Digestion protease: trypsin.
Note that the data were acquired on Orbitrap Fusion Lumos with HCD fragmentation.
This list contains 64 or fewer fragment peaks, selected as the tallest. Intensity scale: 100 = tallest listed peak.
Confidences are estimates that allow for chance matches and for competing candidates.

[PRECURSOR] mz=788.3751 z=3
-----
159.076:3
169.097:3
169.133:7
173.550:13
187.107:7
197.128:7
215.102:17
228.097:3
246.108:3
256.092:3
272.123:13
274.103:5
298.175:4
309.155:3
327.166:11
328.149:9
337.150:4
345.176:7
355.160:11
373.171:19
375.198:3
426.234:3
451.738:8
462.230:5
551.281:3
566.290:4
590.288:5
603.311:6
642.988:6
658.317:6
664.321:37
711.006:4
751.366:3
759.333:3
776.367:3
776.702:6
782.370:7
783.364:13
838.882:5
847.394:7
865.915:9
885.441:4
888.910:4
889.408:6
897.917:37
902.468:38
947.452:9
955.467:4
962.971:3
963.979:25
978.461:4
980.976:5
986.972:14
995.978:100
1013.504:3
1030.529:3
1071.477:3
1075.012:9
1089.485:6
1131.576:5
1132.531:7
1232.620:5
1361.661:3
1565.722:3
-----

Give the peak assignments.
375.198	y3
462.230	y4
590.288	y5
902.468	y8
451.738	y8^2+
1030.529	y9
1131.576	y10
566.290	y10^2+
1232.620	y11
1361.661	y12
1565.722	y14
783.364	y14^2+
847.394	y15^2+
897.917	y16^2+
947.452	y17^2+
995.978	y18^2+
1075.012	y20^2+
1132.531	y21^2+
215.102	b2
272.123	b3
373.171	b4
885.441	y8-NH3
1013.504	y9-NH3
751.366	y14-CH4SO^2+
838.882	y15-NH3^2+
865.915	y16-CH4SO^2+
888.910	y16-H2O^2+
889.408	y16-NH3^2+
963.979	y18-CH4SO^2+
986.972	y18-H2O^2+
355.160	b4-H2O
551.281	b6-H2O
187.107	a2
345.176	a4
782.370	prec-H2O^3+
159.076	internal GT
169.133	internal PV-CO
197.128	internal PV
256.092	internal DGT-H2O
274.103	internal DGT
298.175	internal TPV
309.155	internal TQP-H2O
327.166	internal TQP
426.234	internal PVTQ

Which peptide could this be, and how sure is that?
VDGTPVTQGM(+15.99)ETTQPSKQSNNK (very strong, 99%)

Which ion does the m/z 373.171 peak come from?
The signal at m/z 373.171 corresponds to b4, namely the first 4 residues (VDGT), charge 1+.

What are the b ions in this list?
b2, b3 and b4.

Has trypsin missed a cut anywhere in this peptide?
No cut occurred after K17, so the count is 1.